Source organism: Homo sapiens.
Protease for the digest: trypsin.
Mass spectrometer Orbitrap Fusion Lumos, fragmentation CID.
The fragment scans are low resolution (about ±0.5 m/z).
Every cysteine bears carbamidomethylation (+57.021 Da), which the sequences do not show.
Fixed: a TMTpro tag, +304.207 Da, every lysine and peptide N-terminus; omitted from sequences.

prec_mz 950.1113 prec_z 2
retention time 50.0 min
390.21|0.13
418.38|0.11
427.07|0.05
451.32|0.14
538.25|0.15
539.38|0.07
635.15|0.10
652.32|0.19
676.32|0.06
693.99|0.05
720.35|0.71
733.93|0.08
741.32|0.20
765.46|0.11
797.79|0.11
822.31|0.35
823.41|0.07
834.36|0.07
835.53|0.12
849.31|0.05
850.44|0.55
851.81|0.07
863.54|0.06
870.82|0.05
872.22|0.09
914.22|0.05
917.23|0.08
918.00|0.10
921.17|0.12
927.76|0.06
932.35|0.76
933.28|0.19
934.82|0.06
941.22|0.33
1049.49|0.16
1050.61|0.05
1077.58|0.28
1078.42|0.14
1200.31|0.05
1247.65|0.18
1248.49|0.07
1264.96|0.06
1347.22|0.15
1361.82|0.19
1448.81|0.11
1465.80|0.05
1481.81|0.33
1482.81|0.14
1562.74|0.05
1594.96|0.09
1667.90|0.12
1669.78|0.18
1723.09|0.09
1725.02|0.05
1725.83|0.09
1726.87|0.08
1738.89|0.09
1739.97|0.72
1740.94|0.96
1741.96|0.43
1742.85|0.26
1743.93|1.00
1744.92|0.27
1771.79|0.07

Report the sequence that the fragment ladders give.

A neutral mass of 1898.208 Da follows from the precursor at m/z 950.1113 with charge 2+.

y ladder as read from the C-terminus, with water plus a proton (19.018) as the base:
y1 451.32: +432.30 = K(+304.21)
y2 538.25: +86.93 = S
y3 652.32: +114.07 = N
y4 765.46: +113.14 = L/I
y5 822.31: +56.85 = G
y7 1049.49: +227.18 = a gap (could be A + R, or L/I + N, or Q + V, in either order)
y8 1481.81: +432.32 = K(+304.21)
From the last y ion up to MH+: 417.41 = L/I with the terminal +304.21

b series, read from the N-terminus, starting from a proton (1.007):
b1 418.38: +417.37 = L/I with the terminal +304.21
b2 850.44: +432.06 = K(+304.21)
b4 1077.58: +227.14 = a gap (could be A + R, or L/I + N, or Q + V, in either order)
b6 1247.65: +170.07 = a gap (could be A + V, or G + L/I, in either order)
b7 1361.82: +114.17 = N
b8 1448.81: +86.99 = S
Beyond the last b ion, up to the whole peptide (MH+, less water): 432.39 = K(+304.21)

Together the steps give LK(227.14 Da)GLNSK, with each open stretch written as its mass. L stands for leucine or isoleucine, which have the same mass.

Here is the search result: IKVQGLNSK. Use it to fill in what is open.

The gap of 227.14 is VQ, calculated 227.127.
The whole peptide comes to 1898.213 Da, against 1898.208 measured.

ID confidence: 99%
Labelled peaks: 451.32 [y1], 538.25 [y2], 652.32 [y3], 765.46 [y4], 822.31 [y5], 1049.49 [y7], 1481.81 [y8], 741.32 [y8 2+], 418.38 [b1], 850.44 [b2], 1077.58 [b4], 1247.65 [b6], 1361.82 [b7], 1448.81 [b8], 390.21 [a1], 941.22 [prec-H2O 2+], 539.38 [y2 13C], 823.41 [y5 13C], 1050.61 [y7 13C], 1078.42 [b4 13C], 1248.49 [b6 13C], 1482.81 [y8 13C]